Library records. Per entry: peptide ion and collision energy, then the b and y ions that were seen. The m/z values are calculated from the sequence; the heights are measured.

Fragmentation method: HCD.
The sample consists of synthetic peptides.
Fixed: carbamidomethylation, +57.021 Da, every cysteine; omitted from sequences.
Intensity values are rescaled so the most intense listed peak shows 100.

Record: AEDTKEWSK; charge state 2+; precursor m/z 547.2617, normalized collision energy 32
147.113	81	y1
201.087	90	b2
234.145	47	y2
316.114	28	b3
339.184	3	y5²⁺
389.708	39	y6²⁺
417.162	11	b4
420.224	46	y3
447.222	65	y7²⁺
474.209	17	b8²⁺
511.743	40	y8²⁺
545.257	8	b5
549.267	47	y4
674.299	17	b6
677.362	32	y5
778.409	47	y6
860.378	10	b7
893.436	100	y7
947.411	7	b8
1022.479	7	y8

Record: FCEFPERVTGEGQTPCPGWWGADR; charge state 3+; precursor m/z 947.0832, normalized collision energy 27
175.119	14	y1
290.146	3	y2
308.106	34	b2
418.204	19	y4
437.149	42	b3
472.722	20	y8²⁺
552.738	8	y9²⁺
584.217	12	b4
601.264	29	y10²⁺
604.284	30	y5
651.788	14	y11²⁺
769.341	5	b13²⁺
790.363	6	y6
819.865	4	b14²⁺
837.360	2	y15²⁺
847.385	7	y7
944.437	91	y8
966.414	3	b7
1065.482	3	b8
1104.468	11	y9
1128.516	23	y20²⁺
1166.530	8	b9
1201.521	100	y10
1202.050	5	y21²⁺
1266.572	7	y22²⁺
1302.568	10	y11
1352.594	10	b11
1409.615	7	b12
1537.674	9	b13
1638.722	12	b14

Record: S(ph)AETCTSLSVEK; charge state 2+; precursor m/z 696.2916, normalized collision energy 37
147.113	36	y1
239.043	18	b2
276.155	49	y2
368.085	24	b3
375.224	32	y3
462.256	79	y4
575.340	28	y5
662.372	53	y6
763.420	78	y7
923.450	59	y8
1024.498	100	y9
1153.541	11	y10

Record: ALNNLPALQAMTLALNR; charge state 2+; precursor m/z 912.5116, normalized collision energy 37
175.119	13	y1
185.128	20	b2
289.162	3	y2
299.171	7	b3
402.246	4	y3
413.214	11	b4
473.283	5	y4
509.279	3	y9²⁺
526.298	10	b5
586.367	3	y5
687.415	6	y6
818.455	6	y7
889.492	14	y8
1017.551	13	y9
1130.635	7	y10
1201.672	7	y11
1298.725	100	y12
1411.809	5	y13

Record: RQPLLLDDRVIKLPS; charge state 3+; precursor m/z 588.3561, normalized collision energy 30
203.103	100	y2
285.167	2	b2
316.187	7	y3
406.771	4	y7²⁺
444.282	1	y4
464.285	23	y8²⁺
495.304	2	b4
554.317	3	b9²⁺
603.851	2	b10²⁺
608.388	3	b5
660.393	7	b11²⁺
724.441	42	b12²⁺
780.983	66	b13²⁺
836.499	18	b7
951.526	2	b8

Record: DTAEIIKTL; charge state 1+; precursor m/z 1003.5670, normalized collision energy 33
217.082	7	b2
233.150	2	y2
288.119	15	b3
361.245	18	y3
417.162	100	b4
474.329	6	y4
530.246	36	b5
587.413	1	y5
643.330	5	b6
872.472	10	b8

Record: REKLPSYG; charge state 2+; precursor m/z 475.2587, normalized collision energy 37
239.103	55	y2
264.169	7	b4²⁺
286.151	14	b2
312.695	21	b5²⁺
326.135	8	y3
356.211	26	b6²⁺
414.246	43	b3
423.187	23	y4
437.743	9	b7²⁺
527.330	100	b4
536.271	1	y5
624.383	7	b5
711.415	25	b6

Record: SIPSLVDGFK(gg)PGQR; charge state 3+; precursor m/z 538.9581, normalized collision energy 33
175.119	5	y1
201.123	19	b2
229.130	18	y4²⁺
298.176	18	b3
303.178	2	y2
350.198	6	y5²⁺
360.199	6	y3
457.252	100	y4
509.757	2	y8²⁺
559.291	2	y9²⁺
615.833	2	y10²⁺
659.349	2	y11²⁺
699.390	15	y5
707.875	16	y12²⁺
712.388	1	b7
846.458	6	y6
903.480	22	y7
1018.506	30	y8
1117.575	14	y9
1230.659	4	y10
1317.691	4	y11

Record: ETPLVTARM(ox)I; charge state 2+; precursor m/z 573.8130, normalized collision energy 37
231.098	9	b2
279.137	4	y2
328.150	2	b3
435.238	6	y3
441.234	2	b4
458.768	9	y8²⁺
506.276	16	y4
607.323	88	y5
706.392	100	y6
819.476	39	y7
916.528	18	y8

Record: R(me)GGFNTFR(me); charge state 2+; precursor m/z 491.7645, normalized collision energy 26
189.135	100	y1
324.167	8	b6²⁺
336.203	7	y2
397.701	1	b7²⁺
432.235	4	b4
437.251	5	y3
546.278	14	b5
551.294	5	y4
647.326	38	b6
755.383	8	y6
794.394	70	b7
812.405	49	y7

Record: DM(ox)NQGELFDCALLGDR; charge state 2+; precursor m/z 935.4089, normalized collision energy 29
175.119	40	y1
263.070	47	b2
290.146	8	y2
347.167	78	y3
377.113	20	b3
460.251	55	y4
505.171	23	b4
562.193	9	b5
573.336	25	y5
644.373	19	y6
691.235	11	b6
804.403	56	y7
919.430	74	y8
951.388	3	b8
1066.499	100	y9
1179.583	79	y10
1308.625	27	y11
1365.647	97	y12
1410.566	1	b12
1493.705	13	y13
1607.748	11	y14

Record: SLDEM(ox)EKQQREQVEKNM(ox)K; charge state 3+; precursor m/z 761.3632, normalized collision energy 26
717.362	50	y11²⁺
1041.483	100	y16²⁺